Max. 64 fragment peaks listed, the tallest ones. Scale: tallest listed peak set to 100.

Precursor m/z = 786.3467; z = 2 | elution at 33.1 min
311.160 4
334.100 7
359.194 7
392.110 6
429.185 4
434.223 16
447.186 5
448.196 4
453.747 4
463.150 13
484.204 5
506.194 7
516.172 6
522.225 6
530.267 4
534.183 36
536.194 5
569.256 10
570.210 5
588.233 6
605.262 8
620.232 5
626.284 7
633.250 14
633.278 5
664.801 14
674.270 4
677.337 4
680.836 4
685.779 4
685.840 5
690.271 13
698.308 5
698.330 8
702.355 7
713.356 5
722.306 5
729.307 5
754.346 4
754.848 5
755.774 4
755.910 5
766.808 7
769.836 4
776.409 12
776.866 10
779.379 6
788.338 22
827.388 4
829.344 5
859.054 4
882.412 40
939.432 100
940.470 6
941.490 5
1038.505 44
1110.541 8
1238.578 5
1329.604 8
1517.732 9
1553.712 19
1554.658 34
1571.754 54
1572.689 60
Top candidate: ADM[Oxidation]EAVGPSTYC[Carbamidomethyl]VR (99%)
Mass error: +2.1 ppm
Share of listed intensity explained: 45%
Order not shown by the fragments: A1-M3, P8-S9, T10-Y11, C12-R14
Peak assignments:
939.432 → y8
1038.505 → y9
882.412 → y7
534.183 → b5
434.223 → y3
633.250 → b6
463.150 → b4
690.271 → b7
569.256 → b6-64
698.330 → y5
605.262 → a6
334.100 → b3
506.194 → a5
392.110 → int DM[Oxidation]E
516.172 → b5-18
754.848 → precursor-64^2 13C
1238.578 → y11
447.186 → int M[Oxidation]EAV
754.346 → precursor-64^2

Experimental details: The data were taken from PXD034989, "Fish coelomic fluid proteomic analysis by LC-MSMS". Cleaved with trypsin. The instrument in this experiment was timsTOF Pro.